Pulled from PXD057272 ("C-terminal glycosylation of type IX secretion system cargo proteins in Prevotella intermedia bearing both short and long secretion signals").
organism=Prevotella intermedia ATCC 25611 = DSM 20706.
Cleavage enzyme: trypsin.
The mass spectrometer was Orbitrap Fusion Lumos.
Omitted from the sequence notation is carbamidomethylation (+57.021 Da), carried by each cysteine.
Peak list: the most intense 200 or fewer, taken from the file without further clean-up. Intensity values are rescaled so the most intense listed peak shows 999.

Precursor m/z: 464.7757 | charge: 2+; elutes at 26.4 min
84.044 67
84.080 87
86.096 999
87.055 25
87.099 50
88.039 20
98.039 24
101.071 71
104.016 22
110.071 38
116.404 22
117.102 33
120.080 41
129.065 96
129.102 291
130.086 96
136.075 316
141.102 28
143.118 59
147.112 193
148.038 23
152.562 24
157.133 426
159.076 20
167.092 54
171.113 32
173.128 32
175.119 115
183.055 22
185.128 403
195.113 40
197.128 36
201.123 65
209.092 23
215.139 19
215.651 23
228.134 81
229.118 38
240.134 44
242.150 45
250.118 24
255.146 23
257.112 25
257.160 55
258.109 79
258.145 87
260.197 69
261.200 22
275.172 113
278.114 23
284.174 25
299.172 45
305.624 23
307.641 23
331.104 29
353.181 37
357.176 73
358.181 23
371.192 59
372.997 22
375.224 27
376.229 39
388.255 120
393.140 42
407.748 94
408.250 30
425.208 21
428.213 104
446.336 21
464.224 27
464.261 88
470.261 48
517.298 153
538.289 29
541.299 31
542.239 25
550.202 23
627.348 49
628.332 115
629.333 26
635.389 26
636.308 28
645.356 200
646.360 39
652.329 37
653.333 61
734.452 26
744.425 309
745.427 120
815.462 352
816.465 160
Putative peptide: IAVQELQK (0.99)
Modifications: none
Elemental formula: C41H73N11O13
Share of listed intensity explained: 71%
Residues the ladder does not order: none
Fragment matches:
m/z 147.11: y1 +K
m/z 275.17: y2 +Q
m/z 388.26: y3 +L
m/z 517.30: y4 +E
m/z 645.36: y5 +Q
m/z 744.43: y6 +V
m/z 815.46: y7 +A
m/z 185.13: b2 +IA
m/z 541.30: b5 +VQE
m/z 129.10: y1-18
m/z 130.09: y1-17
m/z 257.16: y2-18
m/z 258.15: y2-17
m/z 627.35: y5-18
m/z 628.33: y5-17
m/z 157.13: a2
m/z 143.12: internal-AV-28
m/z 171.11: internal-AV
m/z 228.13: internal-VQ
m/z 242.15: internal-LQ
m/z 258.11: internal-QE
m/z 299.17: internal-AVQ
m/z 353.18: internal-QEL-18
m/z 357.18: internal-VQE
m/z 371.19: internal-QEL
m/z 428.21: internal-AVQE
m/z 470.26: internal-VQEL
m/z 84.04: imm. E-18
m/z 84.08: imm. K-17
m/z 86.10: imm. L/I
m/z 101.07: imm. Q
m/z 87.10: imm. L/I+i
m/z 358.18: internal-VQE+i
m/z 629.33: y5-17+i
m/z 646.36: y5+i
m/z 745.43: y6+i
m/z 816.47: y7+i